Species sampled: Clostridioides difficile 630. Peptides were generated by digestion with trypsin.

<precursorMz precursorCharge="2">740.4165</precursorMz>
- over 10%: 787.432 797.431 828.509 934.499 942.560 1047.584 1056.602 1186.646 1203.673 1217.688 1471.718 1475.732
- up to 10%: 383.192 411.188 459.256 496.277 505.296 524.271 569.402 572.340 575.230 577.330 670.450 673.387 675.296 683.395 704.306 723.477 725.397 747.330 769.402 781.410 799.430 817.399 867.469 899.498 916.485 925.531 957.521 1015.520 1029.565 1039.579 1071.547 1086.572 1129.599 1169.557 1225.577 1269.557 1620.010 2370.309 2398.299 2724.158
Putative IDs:
1. IYFNNSATPLVLK 0.99
PTMs: none
Chemical formula: C70H110N16O19
Monoisotopic mass: 1478.8133 Da
Matched intensity: 22%
Cleavages seen: 5 of 12
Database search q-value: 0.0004
Taxon: Clostridioides difficile
Precursor neutral mass: 1478.818 Da
Order not fixed by the main ion series: I1-Y2, N5-A7, P9-K13
Peaks accounted for: 569.402 y_5, 670.450 y_6, 942.560 y_9, 1056.602 y_10, 1203.673 y_11, 723.477 y_7-H2O, 925.531 y_9-NH3, 1039.579 y_10-NH3, 1186.646 y_11-NH3